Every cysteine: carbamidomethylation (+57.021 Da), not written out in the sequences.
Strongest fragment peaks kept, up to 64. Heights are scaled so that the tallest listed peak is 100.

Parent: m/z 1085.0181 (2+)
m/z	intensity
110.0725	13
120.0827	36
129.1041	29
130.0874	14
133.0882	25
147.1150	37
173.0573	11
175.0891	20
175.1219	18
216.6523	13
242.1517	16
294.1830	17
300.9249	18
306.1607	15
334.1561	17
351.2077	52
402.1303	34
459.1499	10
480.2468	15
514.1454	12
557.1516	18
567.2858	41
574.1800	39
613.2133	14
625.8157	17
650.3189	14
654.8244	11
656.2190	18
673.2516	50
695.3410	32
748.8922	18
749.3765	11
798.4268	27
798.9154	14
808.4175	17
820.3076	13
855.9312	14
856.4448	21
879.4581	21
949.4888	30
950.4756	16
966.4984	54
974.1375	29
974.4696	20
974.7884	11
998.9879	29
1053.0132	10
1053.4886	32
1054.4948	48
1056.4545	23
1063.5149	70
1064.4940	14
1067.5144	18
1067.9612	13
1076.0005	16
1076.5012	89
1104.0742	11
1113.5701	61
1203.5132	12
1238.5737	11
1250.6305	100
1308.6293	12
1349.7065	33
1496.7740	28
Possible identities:
- [+43.0058]-ENGDDVFVHFSAIQSEGFK	90%
Modifications: carbamylation on the N-terminus
Elemental formula: C96H137N25O33
Calculated monoisotopic mass: 2167.9811 Da
Explained intensity: 67%
Protein: Cold-shock protein (cspC, A0A1D2L855)
Taxon: Brochothrix thermosphacta
Observed mass: 2168.022 Da
What each peak is:
110.0725	13	imm. H
120.0827	36	imm. F
129.1041	29	y1-H2O
130.0874	14	y1-NH3
133.0882	25	?
147.1150	37	y1
173.0573	11	b1
175.0891	20	?
175.1219	18	?
216.6523	13	?
242.1517	16	internal-IQ
294.1830	17	y2
300.9249	18	?
306.1607	15	?
334.1561	17	?
351.2077	52	y3
402.1303	34	internal-NGDD
459.1499	10	b4
480.2468	15	y4
514.1454	12	?
557.1516	18	b5-NH3
567.2858	41	y5
574.1800	39	b5
613.2133	14	?
625.8157	17	y11²⁺
650.3189	14	?
654.8244	11	?
656.2190	18	b6-NH3
673.2516	50	b6
695.3410	32	y6
748.8922	18	y13²⁺
749.3765	11	?
798.4268	27	y14²⁺
798.9154	14	?
808.4175	17	y7
820.3076	13	b7
855.9312	14	y15²⁺
856.4448	21	?
879.4581	21	y8
949.4888	30	y9-NH3
950.4756	16	?
966.4984	54	y9
974.1375	29	?
974.4696	20	?
974.7884	11	?
998.9879	29	y18²⁺
1053.0132	10	?
1053.4886	32	?
1054.4948	48	?
1056.4545	23	b9
1063.5149	70	?
1064.4940	14	?
1067.5144	18	?
1067.9612	13	?
1076.0005	16	prec-H2O²⁺
1076.5012	89	prec-NH3²⁺
1104.0742	11	?
1113.5701	61	y10
1203.5132	12	b10
1238.5737	11	?
1250.6305	100	y11
1308.6293	12	?
1349.7065	33	y12
1496.7740	28	y13

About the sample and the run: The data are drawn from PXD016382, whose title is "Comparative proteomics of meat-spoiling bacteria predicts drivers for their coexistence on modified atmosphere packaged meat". The proteins had been digested by trypsin. Setup: Q Exactive HF-X, HCD.